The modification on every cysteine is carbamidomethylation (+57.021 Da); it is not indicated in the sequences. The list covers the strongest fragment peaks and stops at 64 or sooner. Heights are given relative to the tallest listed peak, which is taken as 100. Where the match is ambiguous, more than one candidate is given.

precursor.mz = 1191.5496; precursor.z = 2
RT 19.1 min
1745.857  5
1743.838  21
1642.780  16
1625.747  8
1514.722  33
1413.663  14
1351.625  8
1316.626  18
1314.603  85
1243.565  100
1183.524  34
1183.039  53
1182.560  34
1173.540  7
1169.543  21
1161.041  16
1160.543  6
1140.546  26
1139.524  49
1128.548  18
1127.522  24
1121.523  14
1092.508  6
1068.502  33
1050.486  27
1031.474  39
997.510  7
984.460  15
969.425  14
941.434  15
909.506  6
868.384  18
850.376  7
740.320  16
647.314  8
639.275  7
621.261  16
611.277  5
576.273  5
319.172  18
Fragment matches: 1243.565 is y11, 1314.603 is y12, 1183.039 is parent-17^2, 1139.524 is b11, 1031.474 is y9, 1182.560 is parent-18^2, 1514.722 is y14, 1068.502 is b10, 1050.486 is b10-18, 1743.838 is y16, 868.384 is b8, 319.172 is y3, 1642.780 is y15, 621.261 is b6-18, 740.320 is b7, 984.460 is y18^2, 941.434 is a9, 1121.523 is b11-18, 969.425 is b9, 1413.663 is y13, 1351.625 is b13, 647.314 is y6, 1625.747 is y15-17, 850.376 is b8-18, 639.275 is b6, 1092.508 is y20^2, 611.277 is a6, 576.273 is y5
Suggested sequence: TPTDSHTQTVAPDQQQAQEGSR
ID confidence: high, 99%
Molecular formula: C95H152N32O40 | Theoretical neutral mass: 2381.0844 Da | Error: +0.1 ppm | Share of listed intensity explained: 78% | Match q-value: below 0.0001 | Protein: Rab proteins geranylgeranyltransferase component A (100116455, A0A7M7G2A1) | Protein positions: 464-485 | Neutral mass: 2381.085 Da

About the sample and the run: Sample species: Nasonia vitripennis. Proteins were subjected to digestion with trypsin. Instrument | Q Exactive HF.